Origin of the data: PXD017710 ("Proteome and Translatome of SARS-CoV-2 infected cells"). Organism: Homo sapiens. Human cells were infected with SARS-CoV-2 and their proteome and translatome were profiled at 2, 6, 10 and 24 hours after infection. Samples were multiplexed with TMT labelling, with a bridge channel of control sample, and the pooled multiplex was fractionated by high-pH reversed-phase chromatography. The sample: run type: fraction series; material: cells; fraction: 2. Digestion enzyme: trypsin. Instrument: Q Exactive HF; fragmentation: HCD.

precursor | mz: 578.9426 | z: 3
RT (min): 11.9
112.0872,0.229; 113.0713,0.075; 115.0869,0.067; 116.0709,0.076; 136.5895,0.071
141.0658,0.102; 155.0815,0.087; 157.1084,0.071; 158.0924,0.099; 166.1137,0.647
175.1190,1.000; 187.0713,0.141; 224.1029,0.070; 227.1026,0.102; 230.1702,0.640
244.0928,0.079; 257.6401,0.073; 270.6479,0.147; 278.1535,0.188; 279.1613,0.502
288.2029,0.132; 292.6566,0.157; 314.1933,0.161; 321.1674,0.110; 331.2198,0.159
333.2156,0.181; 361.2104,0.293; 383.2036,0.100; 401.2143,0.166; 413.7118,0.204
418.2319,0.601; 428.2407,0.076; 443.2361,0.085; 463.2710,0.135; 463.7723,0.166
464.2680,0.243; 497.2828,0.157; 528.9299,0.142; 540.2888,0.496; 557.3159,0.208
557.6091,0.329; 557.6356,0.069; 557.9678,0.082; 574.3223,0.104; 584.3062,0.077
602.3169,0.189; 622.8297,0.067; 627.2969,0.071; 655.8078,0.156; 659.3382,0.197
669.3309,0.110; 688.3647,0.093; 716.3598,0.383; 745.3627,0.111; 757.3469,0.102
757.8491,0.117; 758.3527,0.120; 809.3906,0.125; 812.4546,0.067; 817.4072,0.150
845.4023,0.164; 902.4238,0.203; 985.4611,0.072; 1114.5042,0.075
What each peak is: {"112.0872": "immonium R-NH3", "155.0815": "int GP", "157.1084": "y1-H2O", "158.0924": "y1-NH3", "166.1137": "y2^2", "175.1190": "y1", "187.0713": "int GE", "227.1026": "int EP", "230.1702": "cleaved tag", "244.0928": "int GGE", "270.6479": "y4-NH3^2", "279.1613": "y4^2", "314.1933": "y2-NH3", "331.2198": "y2", "333.2156": "a1", "361.2104": "b1", "383.2036": "int PER", "418.2319": "b2", "443.2361": "y3-NH3", "540.2888": "y4-NH3", "557.3159": "y4", "557.6091": "precursor-CH4SO^3", "574.3223": "a4", "584.3062": "b4-H2O", "602.3169": "b4", "659.3382": "b5", "669.3309": "y5-NH3", "688.3647": "a6", "716.3598": "b6", "817.4072": "a7", "845.4023": "b7", "902.4238": "b8", "985.4611": "b9-CH4SO", "1114.5042": "b10-CH4SO"}
Putative peptide: (+229.16)-MGPSGGEGM(+15.99)EPERR
Match probability: 99%
Alternatives: nothing close
Modified residues: a TMT 6/10/11-plex tag on the N-terminus and oxidation on M9 | Elemental formula: C66[13C]4H116N21[15N]O25S2 | Calculated mass: 1733.8028 Da | Precursor error: +1.8 ppm | Cleavages seen: 10 of 13 | Protein match: LIM and SH3 domain protein 1 (LASP1, Q14847) | Location: 131-144 | Order not fixed by the main ion series: P3-S4, M9-E10, P11-E12